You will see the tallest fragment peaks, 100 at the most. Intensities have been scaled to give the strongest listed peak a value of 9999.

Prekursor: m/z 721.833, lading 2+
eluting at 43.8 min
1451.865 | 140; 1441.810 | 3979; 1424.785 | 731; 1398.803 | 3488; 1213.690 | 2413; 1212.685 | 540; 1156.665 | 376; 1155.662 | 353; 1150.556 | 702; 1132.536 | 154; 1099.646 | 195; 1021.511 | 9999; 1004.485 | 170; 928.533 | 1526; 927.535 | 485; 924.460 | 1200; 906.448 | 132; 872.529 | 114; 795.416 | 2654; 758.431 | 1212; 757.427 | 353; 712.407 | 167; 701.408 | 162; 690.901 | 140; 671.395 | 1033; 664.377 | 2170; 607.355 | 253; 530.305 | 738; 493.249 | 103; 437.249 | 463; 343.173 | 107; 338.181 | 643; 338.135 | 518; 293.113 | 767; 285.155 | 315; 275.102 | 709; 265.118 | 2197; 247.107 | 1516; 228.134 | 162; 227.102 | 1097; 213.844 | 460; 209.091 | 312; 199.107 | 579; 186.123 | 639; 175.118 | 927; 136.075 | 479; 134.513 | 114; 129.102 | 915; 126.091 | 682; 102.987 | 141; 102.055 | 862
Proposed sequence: EYEPEMGK(ac)VYR (99%)
PTMs: acetylation on K8
Chemical formula: C64H95N15O21S
Monoisotopic mass: 1441.6548 Da
Neutral mass: 1441.651 Da
Residues whose order the peaks leave open: E1-Y2
Assigned peaks: 102.055 [a1], 126.091 [K(ac)-NH3 immonium], 136.075 [Y immonium], 175.118 [y1], 199.107 [int EP-CO], 209.091 [int EP-H2O], 227.102 [int EP], 228.134 [int GK(ac)], 265.118 [a2], 275.102 [b2-H2O], 293.113 [b2], 338.181 [y2], 437.249 [y3], 607.355 [y4], 664.377 [y5], 795.416 [y6], 906.448 [y7-H2O], 924.460 [y7], 1004.485 [y8-NH3], 1021.511 [y8], 1132.536 [y9-H2O], 1150.556 [y9]

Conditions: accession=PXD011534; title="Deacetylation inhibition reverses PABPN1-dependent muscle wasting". Source organism: Mus musculus. The study asks how reduced PABPN1 levels cause muscle wasting by comparing proteome and acetylome of mouse muscles expressing shRNA against PABPN1 with control muscles. Acetylated peptides were enriched with anti-acetyl-lysine beads and analysed alongside total proteomes. Muscle protein reduced (DTT), alkylated (IAA), trypsin-digested; acetyl-lysine peptides enriched with PTMScan immunoaffinity beads, C18 cleanup; one-hour gradient on Q Exactive HF, technical duplicates. Sample details: genotype: PABPN1 knockdown (shRNA); extract: acetyl-lysine peptide enrichment. Enzymatic digestion was performed using trypsin.